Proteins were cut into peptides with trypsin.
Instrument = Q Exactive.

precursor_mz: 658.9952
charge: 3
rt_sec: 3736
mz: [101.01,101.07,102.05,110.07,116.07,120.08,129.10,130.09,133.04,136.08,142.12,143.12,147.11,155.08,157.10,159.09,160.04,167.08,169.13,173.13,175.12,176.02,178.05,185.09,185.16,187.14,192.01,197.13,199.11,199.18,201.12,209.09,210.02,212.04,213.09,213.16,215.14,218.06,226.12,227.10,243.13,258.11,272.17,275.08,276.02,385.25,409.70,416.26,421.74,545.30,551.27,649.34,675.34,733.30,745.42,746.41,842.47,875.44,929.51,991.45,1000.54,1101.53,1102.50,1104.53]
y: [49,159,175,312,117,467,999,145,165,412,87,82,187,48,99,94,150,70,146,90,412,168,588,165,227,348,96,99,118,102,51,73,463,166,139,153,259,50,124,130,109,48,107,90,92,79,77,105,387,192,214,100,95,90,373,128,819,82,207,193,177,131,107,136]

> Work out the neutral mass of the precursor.
1973.964 Da; that is (m/z − 1.00728) times 3.

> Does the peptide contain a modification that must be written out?
Yes, it carries carbamidomethylation on C4 and carbamidomethylation on C6.

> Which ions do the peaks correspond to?
Imm-Q at 101.07, Imm-E at 102.05, Imm-C(cam) at 133.04, y1 at 175.12, y3 at 416.26, y7(2+) at 421.74, y4 at 545.30, b6 at 733.30, y6 at 745.42, y7 at 842.47, y8 at 929.51, y9 at 1000.54

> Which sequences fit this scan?
LKNC(+57.02)GC(+57.02)LEASPSLEQLR
ID confidence: near certain, 99%
Runners-up: nothing close

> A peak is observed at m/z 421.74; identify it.
m/z 421.74 is assigned as y7(2+), that is, the last 7 residues (PSLEQLR), charge 2+.